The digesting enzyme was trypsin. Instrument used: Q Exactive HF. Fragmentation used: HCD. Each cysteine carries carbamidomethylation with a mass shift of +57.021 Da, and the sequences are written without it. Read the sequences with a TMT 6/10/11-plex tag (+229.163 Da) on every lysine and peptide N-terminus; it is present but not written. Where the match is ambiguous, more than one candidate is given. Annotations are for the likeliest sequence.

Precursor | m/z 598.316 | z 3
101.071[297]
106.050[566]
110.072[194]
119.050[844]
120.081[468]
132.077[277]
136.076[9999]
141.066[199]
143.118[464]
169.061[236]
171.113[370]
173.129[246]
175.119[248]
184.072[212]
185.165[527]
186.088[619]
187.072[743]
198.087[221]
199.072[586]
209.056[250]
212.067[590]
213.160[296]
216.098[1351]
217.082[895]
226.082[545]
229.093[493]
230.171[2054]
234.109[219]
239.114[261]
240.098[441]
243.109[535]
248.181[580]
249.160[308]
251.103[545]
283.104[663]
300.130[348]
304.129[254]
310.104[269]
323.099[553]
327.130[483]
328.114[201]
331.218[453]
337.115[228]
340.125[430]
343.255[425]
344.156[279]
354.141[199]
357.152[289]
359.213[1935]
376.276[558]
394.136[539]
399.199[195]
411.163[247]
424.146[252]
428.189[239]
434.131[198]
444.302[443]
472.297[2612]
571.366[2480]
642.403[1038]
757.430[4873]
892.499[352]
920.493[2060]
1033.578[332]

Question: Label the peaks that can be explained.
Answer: 101.071: imm. Q; 106.050: y1+; 136.076: imm. Y; 143.118: VA-CO internal; 171.113: VA internal; 185.165: IV-CO internal; 186.088: AN internal; 187.072: AD internal; 213.160: IV internal; 216.098: y2-H2O+; 217.082: y2-NH3+; 229.093: NN internal; 230.171: intact tag; 234.109: y2+; 243.109: NQ internal; 300.130: ANN internal; 331.218: a1+; 344.156: y3-H2O+; 357.152: NNQ internal; 359.213: b1+; 399.199: VANN internal; 428.189: ANNQ internal; 444.302: a2+; 472.297: b2+; 571.366: b3+; 642.403: b4+; 757.430: b5+; 892.499: a6+; 920.493: b6+; 1033.578: b7+

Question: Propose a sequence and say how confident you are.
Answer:
* EIVADYLVANNQQS - 99%

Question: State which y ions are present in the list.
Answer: y1 and y2.

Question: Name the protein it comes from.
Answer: Delta-carbonic anhydrase (Q0ZB86), residues 687 to 700; number of other genes with the same peptide: 1.

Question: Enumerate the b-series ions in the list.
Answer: b1, b2, b3, b4, b5, b6 and b7.